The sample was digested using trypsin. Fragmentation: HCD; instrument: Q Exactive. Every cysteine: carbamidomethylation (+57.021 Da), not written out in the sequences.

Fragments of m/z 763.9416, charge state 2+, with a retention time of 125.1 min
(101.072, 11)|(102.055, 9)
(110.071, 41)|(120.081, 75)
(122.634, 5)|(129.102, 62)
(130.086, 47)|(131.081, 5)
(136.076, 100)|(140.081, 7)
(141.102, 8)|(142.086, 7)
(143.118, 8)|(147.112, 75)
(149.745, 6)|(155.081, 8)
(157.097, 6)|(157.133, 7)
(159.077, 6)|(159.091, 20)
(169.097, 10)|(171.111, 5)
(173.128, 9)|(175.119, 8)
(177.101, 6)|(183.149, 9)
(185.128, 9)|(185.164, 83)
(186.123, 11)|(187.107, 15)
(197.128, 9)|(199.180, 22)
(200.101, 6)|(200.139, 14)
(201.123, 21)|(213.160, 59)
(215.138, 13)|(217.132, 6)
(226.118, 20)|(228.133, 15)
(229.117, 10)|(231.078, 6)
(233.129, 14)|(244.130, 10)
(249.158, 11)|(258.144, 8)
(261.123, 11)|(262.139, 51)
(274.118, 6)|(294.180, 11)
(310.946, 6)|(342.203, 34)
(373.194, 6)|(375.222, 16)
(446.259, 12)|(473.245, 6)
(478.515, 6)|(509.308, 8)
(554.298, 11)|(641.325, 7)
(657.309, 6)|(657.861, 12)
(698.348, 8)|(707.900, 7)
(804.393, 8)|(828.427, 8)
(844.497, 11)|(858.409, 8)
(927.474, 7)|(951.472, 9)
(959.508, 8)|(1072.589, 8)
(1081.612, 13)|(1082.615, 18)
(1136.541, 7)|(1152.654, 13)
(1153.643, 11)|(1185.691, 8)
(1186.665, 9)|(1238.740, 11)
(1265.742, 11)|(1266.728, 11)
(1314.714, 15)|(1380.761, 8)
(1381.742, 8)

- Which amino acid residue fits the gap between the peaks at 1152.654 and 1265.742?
  For a gap of 113.088, the match is leucine or isoleucine (L/I), with residue mass 113.084.

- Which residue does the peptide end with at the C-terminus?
  Lysine [K].

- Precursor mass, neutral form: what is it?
  Applying (m/z − 1.00728) × 2 yields 1525.869 Da.

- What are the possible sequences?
  LVELLQ[Deamidated]RLDAIDK, fairly confident, 95%

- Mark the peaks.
  147.112 -> y1, 262.139 -> y2, 375.222 -> y3, 446.259 -> y4, 959.508 -> y8, 1072.589 -> y9, 1185.691 -> y10, 1314.714 -> y11, 657.861 -> y11^2+, 213.160 -> b2, 342.203 -> b3, 1081.612 -> b9, 1152.654 -> b10, 1265.742 -> b11, 1380.761 -> b12, 129.102 -> y1-18, 130.086 -> y1-17, 244.130 -> y2-18, 185.164 -> a2, 102.055 -> Imm-E